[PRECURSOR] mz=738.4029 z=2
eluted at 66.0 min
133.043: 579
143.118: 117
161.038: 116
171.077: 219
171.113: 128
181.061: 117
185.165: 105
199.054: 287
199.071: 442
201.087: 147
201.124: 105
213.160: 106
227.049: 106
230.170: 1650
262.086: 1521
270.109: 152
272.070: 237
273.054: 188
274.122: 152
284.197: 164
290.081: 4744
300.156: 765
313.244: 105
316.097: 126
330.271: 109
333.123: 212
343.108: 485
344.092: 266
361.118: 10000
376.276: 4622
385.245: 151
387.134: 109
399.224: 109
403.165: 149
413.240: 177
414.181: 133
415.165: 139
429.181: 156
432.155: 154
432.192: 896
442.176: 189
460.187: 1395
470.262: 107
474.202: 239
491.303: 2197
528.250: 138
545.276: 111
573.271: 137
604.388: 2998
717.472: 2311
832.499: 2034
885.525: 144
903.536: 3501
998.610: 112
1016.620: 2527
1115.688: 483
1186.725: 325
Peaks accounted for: 376.28 is y1 +K(tmt), 491.30 is y2 +D, 604.39 is y3 +L, 717.47 is y4 +I, 832.50 is y5 +D, 903.54 is y6 +A, 1016.62 is y7 +I, 1115.69 is y8 +V, 1186.73 is y9 +A, 290.08 is b2 +C(cam)E, 361.12 is b3 +A, 460.19 is b4 +V, 573.27 is b5 +I, 885.53 is y6-H2O, 998.61 is y7-H2O, 272.07 is b2-H2O, 343.11 is b3-H2O, 442.18 is b4-H2O, 133.04 is a1, 262.09 is a2, 333.12 is a3, 432.19 is a4, 545.28 is a5, 143.12 is internal-AV-CO, 171.11 is internal-AV, 185.17 is internal-VI-CO, 201.09 is internal-EA, 213.16 is internal-VI, 284.20 is internal-AVI, 300.16 is internal-EAV, 399.22 is internal-VIAD, 413.24 is internal-EAVI, 230.17 is tag ion
Top candidate: C(cam)EAVIADILDK(tmt)
Match confidence: 99%
Other contenders: none close
Mods: carbamidomethylation on C1 and a TMT 6/10/11-plex tag on K11
Explained intensity: 92%
Bond coverage: 9 of 10
Protein's organism: Mus musculus
Observed mass: 1474.791 Da

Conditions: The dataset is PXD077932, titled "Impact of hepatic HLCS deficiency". Species of origin: Mus musculus. Sample details: run type: fraction series; material: liver; genotype: Hlcs floxed; time: 24 h fasted; tmt mix: eGFP-injected control and iCre-injected Hlcs liver knockout; fraction: 19. Proteins were proteolysed with trypsin. Run on Orbitrap Fusion Lumos, fragmented with HCD.